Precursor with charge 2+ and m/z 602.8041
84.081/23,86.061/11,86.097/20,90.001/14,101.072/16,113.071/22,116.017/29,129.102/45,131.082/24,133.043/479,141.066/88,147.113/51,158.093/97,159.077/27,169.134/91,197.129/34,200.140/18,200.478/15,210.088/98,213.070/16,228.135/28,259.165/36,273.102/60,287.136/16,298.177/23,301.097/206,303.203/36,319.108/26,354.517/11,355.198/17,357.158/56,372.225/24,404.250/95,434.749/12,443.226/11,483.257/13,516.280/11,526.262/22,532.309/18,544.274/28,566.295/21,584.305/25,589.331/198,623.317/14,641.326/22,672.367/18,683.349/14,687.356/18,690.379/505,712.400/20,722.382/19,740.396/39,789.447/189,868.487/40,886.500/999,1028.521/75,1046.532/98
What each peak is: 147.113 [y1 +K]; 303.203 [y3 +GV]; 404.250 [y4 +T]; 532.309 [y5 +Q]; 589.331 [y6 +G]; 690.379 [y7 +T]; 789.447 [y8 +V]; 886.500 [y9 +P]; 1046.532 [y10 +C[+57.0215]]; 159.077 [b2 +GT]; 319.108 [b3 +C[+57.0215]]; 129.102 [y1-H2O]; 672.367 [y7-H2O]; 868.487 [y9-H2O]; 434.749 [y9-H2O++]; 1028.521 [y10-H2O]; 141.066 [b2-H2O]; 301.097 [b3-H2O]; 131.082 [a2]; 169.134 [internal PV-CO]; 197.129 [internal PV]; 287.136 [internal TGQ]; 298.177 [internal PVT]; 355.198 [internal PVTG]; 357.158 [internal C[+57.0215]PV]; 483.257 [internal PVTGQ]; 584.305 [internal PVTGQT]; 84.081 [immonium K-NH3]; 101.072 [immonium Q]; 133.043 [immonium C(cam)]
Candidates:
- GTC[+57.0215]PVTGQTGVK [99%]
Elemental formula: C49H85N15O18S | Error: +1.6 ppm | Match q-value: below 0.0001 | Precursor neutral mass: 1203.594 Da | Order not shown by the fragments: G1-T2, G10-V11

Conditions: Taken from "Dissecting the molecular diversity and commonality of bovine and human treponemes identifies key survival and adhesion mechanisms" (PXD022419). Conditions of this sample: organism: Treponema phagedenis; material: cell pellet. Proteins were cut into peptides with trypsin. Spectrometer: Q Exactive.